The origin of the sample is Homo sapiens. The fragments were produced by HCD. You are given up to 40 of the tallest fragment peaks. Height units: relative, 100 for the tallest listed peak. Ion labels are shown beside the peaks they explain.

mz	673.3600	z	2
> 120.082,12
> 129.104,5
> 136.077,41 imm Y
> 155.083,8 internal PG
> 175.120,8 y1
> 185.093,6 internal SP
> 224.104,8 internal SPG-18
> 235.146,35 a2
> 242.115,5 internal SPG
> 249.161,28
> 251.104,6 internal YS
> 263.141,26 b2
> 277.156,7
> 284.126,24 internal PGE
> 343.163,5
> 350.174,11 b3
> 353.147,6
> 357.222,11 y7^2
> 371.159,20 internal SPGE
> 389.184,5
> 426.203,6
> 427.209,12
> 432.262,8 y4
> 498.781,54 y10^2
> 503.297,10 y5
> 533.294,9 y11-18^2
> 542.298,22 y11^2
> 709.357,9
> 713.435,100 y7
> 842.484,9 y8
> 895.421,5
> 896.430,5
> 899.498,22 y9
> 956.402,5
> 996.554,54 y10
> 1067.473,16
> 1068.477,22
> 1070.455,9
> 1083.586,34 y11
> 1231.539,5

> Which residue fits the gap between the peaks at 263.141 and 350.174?
Measured gap 87.033 versus residue mass 87.032: a match to serine (S).

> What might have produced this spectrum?
  VYSPGEPLAGTVR - high, 99%

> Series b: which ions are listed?
b2 and b3.

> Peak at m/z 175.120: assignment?
The peak at m/z 175.120 belongs to y1, i.e. the last residue (R), charge 1+.

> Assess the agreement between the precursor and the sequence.
The expected m/z is 673.3592, making the error +1.2 ppm.